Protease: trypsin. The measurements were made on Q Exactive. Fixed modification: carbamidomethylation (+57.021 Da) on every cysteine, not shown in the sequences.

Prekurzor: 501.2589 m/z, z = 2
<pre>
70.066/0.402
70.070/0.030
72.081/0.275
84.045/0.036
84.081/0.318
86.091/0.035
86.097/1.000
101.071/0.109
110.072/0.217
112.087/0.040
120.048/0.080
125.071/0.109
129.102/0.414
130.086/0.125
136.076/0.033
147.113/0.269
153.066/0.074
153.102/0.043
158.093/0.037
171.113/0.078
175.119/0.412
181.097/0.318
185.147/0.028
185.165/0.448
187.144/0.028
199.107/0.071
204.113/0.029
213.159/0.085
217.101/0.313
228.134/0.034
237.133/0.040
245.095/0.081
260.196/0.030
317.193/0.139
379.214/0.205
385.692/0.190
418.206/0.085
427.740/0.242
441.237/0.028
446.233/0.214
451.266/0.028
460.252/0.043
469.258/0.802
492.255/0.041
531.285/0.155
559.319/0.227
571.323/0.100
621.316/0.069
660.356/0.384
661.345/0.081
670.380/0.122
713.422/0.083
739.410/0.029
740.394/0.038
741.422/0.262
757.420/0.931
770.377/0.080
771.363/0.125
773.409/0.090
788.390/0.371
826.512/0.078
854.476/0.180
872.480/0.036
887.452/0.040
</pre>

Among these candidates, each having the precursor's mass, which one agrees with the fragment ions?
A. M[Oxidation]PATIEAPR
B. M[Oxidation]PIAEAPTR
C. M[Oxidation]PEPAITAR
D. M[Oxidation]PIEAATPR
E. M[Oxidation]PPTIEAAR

E, namely M[Oxidation]PPTIEAAR. Matched fragment ions of the b and y series: 6 for A, 6 for B, 6 for C, 6 for D and 9 for E.

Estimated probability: 0.99
Assigned peaks:
* 86.097 = immonium L/I
* 757.420 = y7
* 469.258 = prec-CH4SO++
* 175.119 = y1
* 70.066 = immonium P
* 181.097 = b2-CH4SO
* 217.101 = a2
* 427.740 = y8++
* 559.319 = y5
* 446.233 = y4
* 379.214 = y7++
* 854.476 = y8
* 317.193 = y3
* 245.095 = b2
* 120.048 = a1
* 171.113 = internal PT-CO
* 199.107 = internal PT
* 492.255 = prec-H2O++
* 112.087 = immonium R-NH3
* 740.394 = y7-NH3
* 158.093 = y1-NH3
* 84.045 = immonium E-H2O
* 739.410 = y7-H2O
* 441.237 = internal PTIE